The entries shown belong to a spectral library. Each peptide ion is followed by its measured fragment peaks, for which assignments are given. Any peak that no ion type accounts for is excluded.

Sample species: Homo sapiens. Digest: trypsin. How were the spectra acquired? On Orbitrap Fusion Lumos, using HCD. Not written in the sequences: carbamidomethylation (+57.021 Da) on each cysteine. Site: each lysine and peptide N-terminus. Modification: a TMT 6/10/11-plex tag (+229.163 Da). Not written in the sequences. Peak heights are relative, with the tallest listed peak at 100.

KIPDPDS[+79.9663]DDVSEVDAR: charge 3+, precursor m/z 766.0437
<pre>
158.092,12 y1-NH3
175.119,24 y1
229.129,5 y2-NH3
230.170,100 cleaved tag
246.156,43 y2
294.217,4 b1^2
350.760,3 b2^2
361.183,2 y3
456.799,12 b4^2
460.252,2 y4
559.432,3 a1
587.427,9 b1
700.510,2 b2
775.392,6 y7
890.419,2 y8
912.592,2 b4
1286.546,3 y12-H3PO4
</pre>
Match probability: 0.99

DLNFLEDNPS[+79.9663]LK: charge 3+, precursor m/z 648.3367
<pre>
120.081,36 immonium F
230.170,100 cleaved tag
345.197,25 b1
376.276,40 y1
430.286,8 a2
458.282,18 b2
489.360,20 y2
544.330,14 a3
558.381,17 y3-H3PO4
572.324,92 b3
655.434,16 y4-H3PO4
691.398,34 a4
719.393,34 b4
832.476,9 b5
1076.551,4 b7
</pre>
Match probability: 0.99